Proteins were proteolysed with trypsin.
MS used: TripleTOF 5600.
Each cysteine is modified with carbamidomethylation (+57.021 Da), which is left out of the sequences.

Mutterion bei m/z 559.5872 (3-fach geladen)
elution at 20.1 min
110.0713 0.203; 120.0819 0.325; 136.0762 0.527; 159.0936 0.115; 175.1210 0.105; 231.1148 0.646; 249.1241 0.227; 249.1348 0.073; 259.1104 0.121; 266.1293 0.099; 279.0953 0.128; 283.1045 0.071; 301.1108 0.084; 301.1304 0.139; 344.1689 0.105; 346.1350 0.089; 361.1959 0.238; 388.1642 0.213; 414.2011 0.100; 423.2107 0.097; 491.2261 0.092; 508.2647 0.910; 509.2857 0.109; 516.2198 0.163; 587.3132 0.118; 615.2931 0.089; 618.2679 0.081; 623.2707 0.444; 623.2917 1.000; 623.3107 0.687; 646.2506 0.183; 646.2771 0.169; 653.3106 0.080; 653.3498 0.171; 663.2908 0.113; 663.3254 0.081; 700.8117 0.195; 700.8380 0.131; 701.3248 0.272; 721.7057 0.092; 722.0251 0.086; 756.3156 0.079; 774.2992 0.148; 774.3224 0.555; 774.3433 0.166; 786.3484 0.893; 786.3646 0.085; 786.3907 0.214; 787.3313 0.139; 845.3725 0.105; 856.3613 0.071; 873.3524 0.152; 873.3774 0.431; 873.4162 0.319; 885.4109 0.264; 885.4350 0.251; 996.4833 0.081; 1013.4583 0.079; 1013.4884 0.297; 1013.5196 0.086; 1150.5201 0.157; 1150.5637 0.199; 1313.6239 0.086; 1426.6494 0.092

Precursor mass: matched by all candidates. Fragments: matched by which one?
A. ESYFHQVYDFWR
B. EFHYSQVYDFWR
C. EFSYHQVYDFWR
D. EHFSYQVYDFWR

Select C (EFSYHQVYDFWR).

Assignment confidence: confident, 99%
Marked peaks:
110.0713  immonium H
120.0819  immonium F
136.0762  immonium Y
159.0936  immonium W
175.1210  y1
249.1241  a2
259.1104  b2-H2O
301.1304  internal YH
344.1689  y2-NH3
346.1350  b3-H2O
361.1959  y2
388.1642  internal SYH
508.2647  y3
516.2198  internal SYHQ
623.2917  y4
646.2506  b5-H2O
700.8117  y10++
774.3224  b6-H2O
774.3433  y11++
786.3646  y5
873.3774  b7-H2O
885.4350  y6
1013.4884  y7
1150.5637  y8
1313.6239  y9